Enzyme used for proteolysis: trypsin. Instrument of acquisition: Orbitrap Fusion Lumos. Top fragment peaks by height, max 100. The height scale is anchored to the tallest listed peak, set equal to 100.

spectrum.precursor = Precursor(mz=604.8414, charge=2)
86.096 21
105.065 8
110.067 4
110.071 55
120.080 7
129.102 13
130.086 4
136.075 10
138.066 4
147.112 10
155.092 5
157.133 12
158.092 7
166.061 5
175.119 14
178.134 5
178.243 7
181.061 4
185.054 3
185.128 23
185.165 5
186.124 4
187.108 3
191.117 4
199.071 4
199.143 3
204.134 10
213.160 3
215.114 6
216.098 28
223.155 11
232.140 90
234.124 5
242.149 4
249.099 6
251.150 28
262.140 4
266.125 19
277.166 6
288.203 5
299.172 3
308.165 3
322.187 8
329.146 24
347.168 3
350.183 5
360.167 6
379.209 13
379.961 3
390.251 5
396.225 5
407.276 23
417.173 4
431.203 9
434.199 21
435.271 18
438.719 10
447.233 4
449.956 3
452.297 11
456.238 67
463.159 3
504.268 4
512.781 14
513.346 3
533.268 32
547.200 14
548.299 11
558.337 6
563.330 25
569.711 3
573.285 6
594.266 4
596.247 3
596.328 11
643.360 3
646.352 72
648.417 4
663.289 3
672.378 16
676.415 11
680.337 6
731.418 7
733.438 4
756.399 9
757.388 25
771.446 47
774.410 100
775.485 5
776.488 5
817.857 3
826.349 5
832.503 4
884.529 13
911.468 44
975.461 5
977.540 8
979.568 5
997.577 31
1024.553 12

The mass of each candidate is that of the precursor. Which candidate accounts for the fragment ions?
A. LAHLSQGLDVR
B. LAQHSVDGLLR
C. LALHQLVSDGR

Option C. Looking at matched b and y ions, we get 8 for A, 6 for B and 18 for C.

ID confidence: very strong, 99%
Peak assignments: 86.096 L/I immonium, 110.071 H immonium, 157.133 a2, 158.092 y1-NH3, 175.119 y1, 185.128 b2, 185.165 int. LV-CO, 187.108 int. VS, 213.160 int. LV, 215.114 y2-NH3, 223.155 int. LH-CO, 232.140 y2, 242.149 int. QL, 251.150 int. LH, 266.125 int. HQ, 322.187 int. ALH, 347.168 y3, 379.209 int. LHQ, 407.276 a4, 417.173 y4-NH3, 434.199 y4, 435.271 b4, 447.233 y8-H2O(2+), 456.238 y8(2+), 504.268 y9-NH3(2+), 512.781 y9(2+), 533.268 y5, 548.299 y10(2+), 563.330 b5, 596.328 precursor-NH3(2+), 646.352 y6, 648.417 a6, 676.415 b6, 756.399 y7-H2O, 757.388 y7-NH3, 774.410 y7, 775.485 b7, 911.468 y8, 977.540 b9, 1024.553 y9